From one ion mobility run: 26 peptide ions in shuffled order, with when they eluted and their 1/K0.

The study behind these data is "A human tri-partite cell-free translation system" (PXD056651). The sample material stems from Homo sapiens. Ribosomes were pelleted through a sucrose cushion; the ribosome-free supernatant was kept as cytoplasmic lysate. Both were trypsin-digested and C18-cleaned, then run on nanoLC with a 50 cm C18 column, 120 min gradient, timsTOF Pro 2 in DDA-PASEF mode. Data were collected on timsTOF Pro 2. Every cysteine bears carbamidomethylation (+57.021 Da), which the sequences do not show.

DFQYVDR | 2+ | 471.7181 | 37.2 min | 0.795
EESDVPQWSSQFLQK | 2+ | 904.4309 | 76.1 min | 1.091
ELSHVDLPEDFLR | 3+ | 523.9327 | 79.2 min | 0.791
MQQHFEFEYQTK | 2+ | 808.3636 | 46.8 min | 1.070
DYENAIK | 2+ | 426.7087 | 24.6 min | 0.777
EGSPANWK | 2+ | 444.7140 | 19.9 min | 0.757
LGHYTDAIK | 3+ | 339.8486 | 24.7 min | 0.712
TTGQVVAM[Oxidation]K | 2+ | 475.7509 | 12.1 min | 0.791
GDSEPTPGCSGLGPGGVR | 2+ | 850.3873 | 41.0 min | 1.025
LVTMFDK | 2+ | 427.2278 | 50.5 min | 0.761
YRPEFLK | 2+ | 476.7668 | 35.9 min | 0.856
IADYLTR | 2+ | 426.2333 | 37.9 min | 0.774
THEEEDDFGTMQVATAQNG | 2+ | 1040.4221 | 52.9 min | 1.139
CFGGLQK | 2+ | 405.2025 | 25.5 min | 0.751
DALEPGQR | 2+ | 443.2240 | 17.5 min | 0.762
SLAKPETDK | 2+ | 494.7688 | 9.7 min | 0.846
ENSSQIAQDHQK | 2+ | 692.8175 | 9.1 min | 0.982
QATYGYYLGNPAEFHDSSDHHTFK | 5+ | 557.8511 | 56.2 min | 0.865
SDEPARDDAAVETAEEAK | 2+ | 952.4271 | 28.8 min | 1.102
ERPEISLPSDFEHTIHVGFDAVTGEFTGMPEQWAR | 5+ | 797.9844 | 104.1 min | 1.064
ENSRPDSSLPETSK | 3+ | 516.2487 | 18.5 min | 0.751
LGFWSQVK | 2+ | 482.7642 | 65.4 min | 0.778
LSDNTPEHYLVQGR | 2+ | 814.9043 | 44.9 min | 1.057
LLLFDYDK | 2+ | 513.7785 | 79.2 min | 0.860
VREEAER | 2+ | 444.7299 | 8.0 min | 0.779
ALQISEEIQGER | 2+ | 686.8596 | 52.9 min | 0.970